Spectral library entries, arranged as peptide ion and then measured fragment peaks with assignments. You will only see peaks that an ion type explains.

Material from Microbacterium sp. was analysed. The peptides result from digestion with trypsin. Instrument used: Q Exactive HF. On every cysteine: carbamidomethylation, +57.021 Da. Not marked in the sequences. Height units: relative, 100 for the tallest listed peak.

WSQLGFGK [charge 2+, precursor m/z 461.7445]
BEGIN PEAKS
84.045;20 "Imm-Q-NH3"
84.081;29 "Imm-K-NH3"
86.097;83 "Imm-L/I"
101.072;23 "Imm-Q"
120.081;92 "Imm-F"
129.102;33 "y1-H2O"
130.087;7 "y1-NH3"
147.113;22 "y1"
159.092;100 "Imm-W"
204.134;38 "y2"
274.120;7 "b2"
351.200;9 "y3"
408.224;24 "y4"
521.305;10 "y5"
632.347;6 "y6-NH3"
736.398;22 "y7"
END PEAKS
Confidence in the match: near certain